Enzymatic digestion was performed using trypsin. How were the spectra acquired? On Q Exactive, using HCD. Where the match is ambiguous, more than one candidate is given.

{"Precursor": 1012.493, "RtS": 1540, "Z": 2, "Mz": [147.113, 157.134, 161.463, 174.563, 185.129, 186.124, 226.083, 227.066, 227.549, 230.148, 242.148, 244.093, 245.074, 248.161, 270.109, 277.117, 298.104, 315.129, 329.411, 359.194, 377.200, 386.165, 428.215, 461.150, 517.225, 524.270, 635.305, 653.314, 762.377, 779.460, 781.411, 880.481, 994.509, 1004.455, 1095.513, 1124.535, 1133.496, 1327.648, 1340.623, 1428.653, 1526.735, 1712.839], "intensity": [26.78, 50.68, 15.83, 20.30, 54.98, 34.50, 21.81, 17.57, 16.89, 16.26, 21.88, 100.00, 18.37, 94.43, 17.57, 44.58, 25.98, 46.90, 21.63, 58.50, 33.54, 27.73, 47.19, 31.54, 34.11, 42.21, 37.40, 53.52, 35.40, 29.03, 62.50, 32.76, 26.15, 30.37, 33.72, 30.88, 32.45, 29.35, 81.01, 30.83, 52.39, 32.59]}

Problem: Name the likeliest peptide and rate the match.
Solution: ALQDAGKSEDEVKEFETK - secure

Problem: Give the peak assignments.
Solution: 147.11 = y1 | 248.16 = y2 | 377.20 = y3 | 524.27 = y4 | 653.31 = y5 | 781.41 = y6 | 880.48 = y7 | 1124.54 = y9 | 1340.62 = y11 | 185.13 = b2 | 428.22 = b4 | 230.15 = y2-H2O | 359.19 = y3-H2O | 635.31 = y5-H2O | 157.13 = a2 | 186.12 = int. GK | 242.15 = int. LQ | 244.09 = int. QD | 277.12 = int. EF | 315.13 = int. QDA | 461.15 = int. SEDE

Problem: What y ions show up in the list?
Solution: y1, y2, y3, y4, y5, y6, y7, y9 and y11.

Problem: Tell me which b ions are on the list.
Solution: b2 and b4.